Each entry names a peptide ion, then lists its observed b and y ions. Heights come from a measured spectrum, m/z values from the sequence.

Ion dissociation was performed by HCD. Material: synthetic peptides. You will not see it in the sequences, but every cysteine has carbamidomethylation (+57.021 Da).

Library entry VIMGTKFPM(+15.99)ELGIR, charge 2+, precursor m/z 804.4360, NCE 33
175.119,30 [y(1)]
213.160,100 [b(2)]
288.203,3 [y(2)]
344.200,7 [b(3)]
345.224,13 [y(3)]
401.222,12 [b(4)]
416.223,13 [y(7)++]
458.309,27 [y(4)]
489.758,3 [y(8)++]
502.269,11 [b(5)]
553.805,9 [y(9)++]
587.351,7 [y(5)]
604.329,8 [y(10)++]
630.364,10 [b(6)]
632.840,17 [y(11)++]
698.360,53 [y(12)++]
754.902,16 [y(13)++]
777.433,32 [b(7)]
831.439,94 [y(7)]
978.508,60 [y(8)]
1106.603,16 [y(9)]
1207.650,11 [y(10)]
1263.648,1 [b(11)]
1264.672,21 [y(11)]
1395.712,18 [y(12)]
1433.753,2 [b(13)]

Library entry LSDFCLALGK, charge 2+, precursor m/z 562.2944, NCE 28
147.113,28 [y(1)]
201.123,78 [b(2)]
204.134,33 [y(2)]
316.150,17 [b(3)]
317.218,16 [y(3)]
388.255,18 [y(4)]
404.723,9 [y(7)++]
501.340,16 [y(5)]
505.752,8 [y(9)++]
661.370,44 [y(6)]
807.371,10 [b(7)]
808.439,42 [y(7)]
923.466,98 [y(8)]
1010.498,100 [y(9)]

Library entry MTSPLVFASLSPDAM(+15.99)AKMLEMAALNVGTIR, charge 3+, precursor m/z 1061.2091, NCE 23
175.119,16 [y(1)]
389.251,7 [y(3)]
446.272,9 [y(4)]
530.264,11 [b(5)]
545.341,5 [y(5)]
629.333,34 [b(6)]
659.383,22 [y(6)]
772.468,21 [y(7)]
776.401,16 [b(7)]
809.444,7 [y(15)++]
843.505,22 [y(8)]
847.438,9 [b(8)]
914.542,16 [y(9)]
918.481,7 [y(17)++]
934.470,10 [b(9)]
947.959,6 [b(18)++]
1004.501,20 [b(19)++]
1024.521,67 [y(19)++]
1045.582,15 [y(10)]
1047.554,17 [b(10)]
1068.036,71 [y(20)++]
1069.023,41 [b(20)++]
1124.578,29 [y(21)++]
1134.586,9 [b(11)]
1168.095,51 [y(22)++]
1174.625,22 [y(11)]
1203.613,64 [y(23)++]
1205.580,9 [b(23)++]
1277.147,100 [y(24)++]
1326.682,27 [y(25)++]
1431.750,11 [y(27)++]

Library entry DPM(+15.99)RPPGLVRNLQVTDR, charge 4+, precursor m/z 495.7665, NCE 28
175.119,16 [y(1)]
196.100,1 [y(3)++]
213.087,6 [b(2)]
245.635,2 [y(4)++]
258.615,6 [b(4)++]
290.146,2 [y(2)]
307.142,4 [b(5)++]
360.122,2 [b(3)]
384.179,2 [b(7)++]
391.194,20 [y(3)]
417.221,1 [b(11)+++]
423.227,1 [y(7)++]
440.721,3 [b(8)++]
456.597,4 [y(12)+++]
488.948,14 [y(13)+++]
490.255,30 [b(9)++]
490.262,30 [y(4)]
497.601,3 [b(13)+++]
501.278,4 [y(8)++]
516.224,6 [b(4)]
540.981,57 [y(14)+++]
550.812,18 [y(9)++]
564.307,6 [b(15)+++]
589.993,100 [y(15)+++]
602.649,1 [b(16)+++]
607.354,11 [y(10)++]
618.321,4 [y(5)]
622.344,22 [y(16)+++]
625.327,4 [b(11)++]
635.865,21 [y(11)++]
681.869,2 [b(12)++]
684.391,24 [y(12)++]
731.405,1 [y(6)]
732.918,10 [y(13)++]
745.898,3 [b(13)++]
795.433,1 [b(14)++]
845.448,2 [y(7)]

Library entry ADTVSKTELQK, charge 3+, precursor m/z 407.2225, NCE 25
147.113,9 [y(1)]
187.071,32 [b(2)]
275.171,3 [y(2)]
288.119,7 [b(3)]
309.676,1 [y(5)++]
373.724,5 [y(6)++]
387.187,1 [b(4)]
388.255,7 [y(3)]
417.240,51 [y(7)++]
466.774,37 [y(8)++]
517.298,100 [y(4)]
537.277,1 [b(10)++]
574.812,59 [y(10)++]
602.314,1 [b(6)]
618.346,18 [y(5)]
746.441,6 [y(6)]
832.405,1 [b(8)]
833.473,32 [y(7)]
932.541,2 [y(8)]

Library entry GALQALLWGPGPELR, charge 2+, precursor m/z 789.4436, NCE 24
129.066,1 [b(2)]
175.119,3 [y(1)]
242.150,12 [b(3)]
288.203,4 [y(2)]
370.208,5 [b(4)]
417.246,1 [y(3)]
441.246,12 [b(5)]
456.240,1 [y(8)++]
512.782,1 [y(9)++]
514.298,5 [y(4)]
554.330,23 [b(6)]
569.324,1 [y(10)++]
571.320,2 [y(5)]
604.843,1 [y(11)++]
667.414,30 [b(7)]
668.373,45 [y(6)]
668.872,5 [y(12)++]
725.394,100 [y(7)]
853.493,25 [b(8)]
910.515,15 [b(9)]
911.473,70 [y(8)]
1007.567,1 [b(10)]
1024.557,35 [y(9)]
1064.589,1 [b(11)]
1137.641,17 [y(10)]
1208.679,14 [y(11)]
1290.684,1 [b(13)]
1336.737,2 [y(12)]
1403.768,1 [b(14)]